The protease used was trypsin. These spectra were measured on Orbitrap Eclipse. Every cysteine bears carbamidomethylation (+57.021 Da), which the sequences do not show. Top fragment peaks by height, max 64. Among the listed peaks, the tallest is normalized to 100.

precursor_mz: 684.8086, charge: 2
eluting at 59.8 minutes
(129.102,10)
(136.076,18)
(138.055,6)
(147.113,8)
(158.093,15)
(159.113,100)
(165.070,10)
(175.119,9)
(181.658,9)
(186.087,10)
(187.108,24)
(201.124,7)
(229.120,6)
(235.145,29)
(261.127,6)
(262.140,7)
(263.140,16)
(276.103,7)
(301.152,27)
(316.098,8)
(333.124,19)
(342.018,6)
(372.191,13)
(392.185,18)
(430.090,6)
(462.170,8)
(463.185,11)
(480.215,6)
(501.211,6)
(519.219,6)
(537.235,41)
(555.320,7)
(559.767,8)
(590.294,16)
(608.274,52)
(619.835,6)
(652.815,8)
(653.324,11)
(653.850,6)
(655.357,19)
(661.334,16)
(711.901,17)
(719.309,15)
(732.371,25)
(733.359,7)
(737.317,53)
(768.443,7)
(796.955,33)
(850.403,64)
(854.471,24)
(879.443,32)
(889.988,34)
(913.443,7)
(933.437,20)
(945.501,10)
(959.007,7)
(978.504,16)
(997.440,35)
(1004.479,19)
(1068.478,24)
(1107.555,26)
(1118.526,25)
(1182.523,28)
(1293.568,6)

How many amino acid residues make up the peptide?
The peptide has 12 residues.

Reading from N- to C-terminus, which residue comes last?
K = lysine.

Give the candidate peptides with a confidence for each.
SVNAM(ox)LEAGW(diox)DK
Posterior probability: 90%
Alternative assignments: none in contention

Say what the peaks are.
129.102: y1-18; 147.113: y1; 158.093: int NA-28; 159.113: a2; 186.087: int NA; 187.108: b2; 261.127: int M(ox)L; 262.140: y2; 276.103: int GW(diox); 301.152: b3; 333.124: int NAM(ox); 372.191: b4; 462.170: int AGW(diox)D; 463.185: y3-17; 480.215: y3; 501.211: b5-18; 537.235: y4; 608.274: y5; 652.815: precursor-64^2; 719.309: y6-18; 737.317: y6; 850.403: y7; 933.437: y8-64; 997.440: y8; 1004.479: y9-64; 1068.478: y9; 1118.526: y10-64; 1182.523: y10

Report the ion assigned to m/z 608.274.
The peak at m/z 608.274 belongs to y5, i.e. the last 5 residues (AGWDK), charge 1+.